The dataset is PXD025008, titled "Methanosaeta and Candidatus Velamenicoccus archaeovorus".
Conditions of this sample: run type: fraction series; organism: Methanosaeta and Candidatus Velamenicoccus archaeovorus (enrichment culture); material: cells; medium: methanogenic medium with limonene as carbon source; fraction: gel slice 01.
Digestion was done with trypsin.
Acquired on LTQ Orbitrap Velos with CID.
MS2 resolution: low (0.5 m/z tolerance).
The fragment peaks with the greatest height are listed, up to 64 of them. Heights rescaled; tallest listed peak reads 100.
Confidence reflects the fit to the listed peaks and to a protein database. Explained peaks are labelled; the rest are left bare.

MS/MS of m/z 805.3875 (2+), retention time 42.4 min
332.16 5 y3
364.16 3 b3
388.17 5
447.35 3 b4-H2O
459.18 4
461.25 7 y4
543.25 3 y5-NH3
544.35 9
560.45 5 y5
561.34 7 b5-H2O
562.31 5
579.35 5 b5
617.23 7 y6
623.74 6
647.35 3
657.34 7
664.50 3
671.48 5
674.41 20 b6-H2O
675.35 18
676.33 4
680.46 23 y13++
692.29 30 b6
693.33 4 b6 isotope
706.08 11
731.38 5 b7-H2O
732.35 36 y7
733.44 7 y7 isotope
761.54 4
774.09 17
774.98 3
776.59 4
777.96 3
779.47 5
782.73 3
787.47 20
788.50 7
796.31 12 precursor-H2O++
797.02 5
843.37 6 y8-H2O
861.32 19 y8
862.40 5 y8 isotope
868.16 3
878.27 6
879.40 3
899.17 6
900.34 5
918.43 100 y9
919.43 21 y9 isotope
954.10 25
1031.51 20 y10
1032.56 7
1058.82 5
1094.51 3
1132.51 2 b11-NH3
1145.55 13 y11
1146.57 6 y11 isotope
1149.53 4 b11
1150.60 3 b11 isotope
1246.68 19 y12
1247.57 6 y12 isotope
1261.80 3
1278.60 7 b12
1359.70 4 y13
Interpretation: SYLTNIGEN[Deamidated]GVENAK, 0.85; else something unlisted, 0.15
Precursor mass error: -1.7 ppm
Explained intensity: 66%
Backbone bonds with an ion: 11 of 14
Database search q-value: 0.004
Measured neutral mass: 1608.760 Da